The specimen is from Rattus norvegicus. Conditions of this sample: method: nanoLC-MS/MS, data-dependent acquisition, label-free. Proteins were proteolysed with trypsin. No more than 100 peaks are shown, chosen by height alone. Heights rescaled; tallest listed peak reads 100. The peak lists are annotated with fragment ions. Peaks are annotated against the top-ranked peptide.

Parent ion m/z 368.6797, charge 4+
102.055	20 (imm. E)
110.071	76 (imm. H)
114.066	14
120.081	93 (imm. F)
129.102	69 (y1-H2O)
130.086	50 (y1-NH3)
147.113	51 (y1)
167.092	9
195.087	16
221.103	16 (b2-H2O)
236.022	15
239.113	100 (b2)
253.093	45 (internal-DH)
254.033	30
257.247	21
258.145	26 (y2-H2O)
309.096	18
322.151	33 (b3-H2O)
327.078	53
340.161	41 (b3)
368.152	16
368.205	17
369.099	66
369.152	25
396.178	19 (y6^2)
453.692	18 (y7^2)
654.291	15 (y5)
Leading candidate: THTLLDHC[+57.0215]AFEK
Probability: 99%
Mods: carbamidomethylation on C8
Calculated mass: 1470.6925 Da
Share of listed intensity explained: 69%
Bonds covered: 6 of 11
Organism: Rattus norvegicus
Measured neutral mass: 1470.690 Da
Residues the ladder does not order: T1-H2, C8-E11